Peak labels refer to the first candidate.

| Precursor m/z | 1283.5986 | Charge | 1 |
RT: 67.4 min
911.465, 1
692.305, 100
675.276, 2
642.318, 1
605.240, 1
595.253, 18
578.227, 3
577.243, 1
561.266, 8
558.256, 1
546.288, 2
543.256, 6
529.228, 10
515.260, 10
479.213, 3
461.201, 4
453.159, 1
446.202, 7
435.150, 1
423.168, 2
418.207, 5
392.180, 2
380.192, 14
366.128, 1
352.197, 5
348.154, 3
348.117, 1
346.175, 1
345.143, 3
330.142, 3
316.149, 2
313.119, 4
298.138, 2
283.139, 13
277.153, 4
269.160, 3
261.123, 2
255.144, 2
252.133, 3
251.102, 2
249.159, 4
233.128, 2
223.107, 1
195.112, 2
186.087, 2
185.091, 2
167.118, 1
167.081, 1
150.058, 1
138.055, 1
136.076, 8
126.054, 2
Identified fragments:
- 136.076: imm Y
- 150.058: y_1
- 167.118: int. PP-CO
- 186.087: int. GQ
- 195.112: int. PP
- 249.159: a_2
- 252.133: int. PPG
- 277.153: b_2
- 283.139: int. PGQ
- 298.138: int. LDS-H2O
- 313.119: y_2
- 316.149: int. LDS
- 380.192: int. PPGQ
- 392.180: b_3
- 423.168: y_3-H2O
- 446.202: int. PGQY
- 479.213: b_4
- 543.256: int. PPGQY
- 578.227: y_5-NH3
- 595.253: y_5
- 675.276: y_6-NH3
- 692.305: y_6
Interpretation: YLDSIPPGQYM
Confidence: 99%
Molecular formula: C59H86N12O18S
Calculated mass: 1282.5904 Da
Intensity explained: 71%
Bond coverage: 7 of 10
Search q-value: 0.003
Neutral mass: 1282.591 Da
Order not fixed by the main ion series: Y1-L2, P7-Q9

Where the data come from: The sample originates from Homo sapiens. Experimental condition: strain: C8166; material: T cell line cells; treatment: uninfected; extract: HLA class I-bound peptides (W6/32 immunoprecipitation). Proteolytic digestion was not part of the sample preparation. Spectra from Orbitrap Fusion Lumos.